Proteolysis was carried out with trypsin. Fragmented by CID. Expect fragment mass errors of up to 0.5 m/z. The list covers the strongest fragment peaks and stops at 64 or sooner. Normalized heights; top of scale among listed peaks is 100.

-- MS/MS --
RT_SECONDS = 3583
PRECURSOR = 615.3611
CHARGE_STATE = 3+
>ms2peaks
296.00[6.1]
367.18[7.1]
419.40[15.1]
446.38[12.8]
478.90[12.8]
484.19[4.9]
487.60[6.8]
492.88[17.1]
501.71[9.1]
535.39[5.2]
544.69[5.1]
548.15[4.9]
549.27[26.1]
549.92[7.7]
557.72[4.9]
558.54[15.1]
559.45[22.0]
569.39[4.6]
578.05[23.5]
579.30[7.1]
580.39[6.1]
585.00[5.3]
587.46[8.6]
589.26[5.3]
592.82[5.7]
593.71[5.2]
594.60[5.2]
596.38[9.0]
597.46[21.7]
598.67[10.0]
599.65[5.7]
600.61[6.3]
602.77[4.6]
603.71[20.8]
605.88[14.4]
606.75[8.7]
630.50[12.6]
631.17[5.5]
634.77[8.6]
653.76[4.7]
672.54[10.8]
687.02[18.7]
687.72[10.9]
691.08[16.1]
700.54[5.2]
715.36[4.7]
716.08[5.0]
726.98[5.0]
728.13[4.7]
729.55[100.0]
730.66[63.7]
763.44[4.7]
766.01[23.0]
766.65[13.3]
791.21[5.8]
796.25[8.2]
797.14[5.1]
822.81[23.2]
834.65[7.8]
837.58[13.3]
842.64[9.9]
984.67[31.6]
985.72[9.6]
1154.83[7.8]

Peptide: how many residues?
17 amino acid residues.

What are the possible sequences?
1) EALASLNRFIGLIAEVK, 99%

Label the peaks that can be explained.
419.40 is b8-H2O^2, 446.38 is y4, 492.88 is b9-H2O^2, 501.71 is b9^2, 558.54 is b10^2, 559.45 is y5, 578.05 is b11-H2O^2, 630.50 is y11^2, 672.54 is y6, 687.02 is y12^2, 691.08 is b13-H2O^2, 729.55 is y7, 766.01 is y14^2, 822.81 is y15^2, 837.58 is b8-H2O, 842.64 is y8, 984.67 is b9-H2O, 985.72 is b9-H2O+i

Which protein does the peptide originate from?
Indole-3-glycerol phosphate synthase (trpC, A3F3G7), residues 31 to 47.

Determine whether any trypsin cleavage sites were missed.
No cut occurred after R8, so the count is 1.

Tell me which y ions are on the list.
y4, y5, y6, y7, y8, y11, y12, y14 and y15.